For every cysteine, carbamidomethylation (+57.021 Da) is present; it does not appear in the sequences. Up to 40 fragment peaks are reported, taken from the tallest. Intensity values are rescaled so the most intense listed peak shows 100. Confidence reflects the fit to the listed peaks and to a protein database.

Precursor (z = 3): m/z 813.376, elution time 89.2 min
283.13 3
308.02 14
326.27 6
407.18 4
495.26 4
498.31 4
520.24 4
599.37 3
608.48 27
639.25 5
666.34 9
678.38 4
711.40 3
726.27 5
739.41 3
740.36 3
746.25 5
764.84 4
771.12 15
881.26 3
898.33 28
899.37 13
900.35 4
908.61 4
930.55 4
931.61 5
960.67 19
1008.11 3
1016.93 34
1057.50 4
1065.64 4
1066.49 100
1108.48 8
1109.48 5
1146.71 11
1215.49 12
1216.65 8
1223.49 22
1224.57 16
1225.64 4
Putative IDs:
- HWSPMSGDPLDPTSKPGQIVCE [99%]
Chemical formula: C105H160N28O35S2 | Calculated monoisotopic mass: 2437.1042 Da | Bonds covered: 11 of 21 | From protein: Elongation factor 2 (eft201, O14460) | Protein positions: 800-821 | Taxon: Schizosaccharomyces pombe | Measured neutral mass: 2437.106 Da | Termini: one end was not made by the enzyme | Residues whose order the peaks leave open: H1-M5, G7-D8, P12-T13, K15-Q18, C21-E22
Assigned peaks:
283.13 3 ?
308.02 14 y2
326.27 6 ?
407.18 4 y3
495.26 4 ?
498.31 4 b9^2+
520.24 4 y4
599.37 3 y11-H2O^2+
608.48 27 y11^2+
639.25 5 b5
666.34 9 ?
678.38 4 ?
711.40 3 b13^2+
726.27 5 b6
739.41 3 ?
740.36 3 ?
746.25 5 ?
764.84 4 ?
771.12 15 y14^2+
881.26 3 ?
898.33 28 b8
899.37 13 b8 isotope
900.35 4 ?
908.61 4 ?
930.55 4 y8
931.61 5 ?
960.67 19 ?
1008.11 3 ?
1016.93 34 b19^2+
1057.50 4 ?
1065.64 4 ?
1066.49 100 b20^2+
1108.48 8 b10
1109.48 5 b10 isotope
1146.71 11 ?
1215.49 12 y11
1216.65 8 y11 isotope
1223.49 22 b11
1224.57 16 b11 isotope
1225.64 4 ?

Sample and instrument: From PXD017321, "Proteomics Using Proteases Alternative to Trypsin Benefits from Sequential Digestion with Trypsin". The origin of the sample is Schizosaccharomyces pombe OY26. Sample details: strain: oy26; material: whole cell lysate; extract: in-gel digest with GluC. The sample was digested using Glu-C. These are CID spectra acquired on LTQ Orbitrap Elite. The fragment scans are low resolution (about ±0.5 m/z).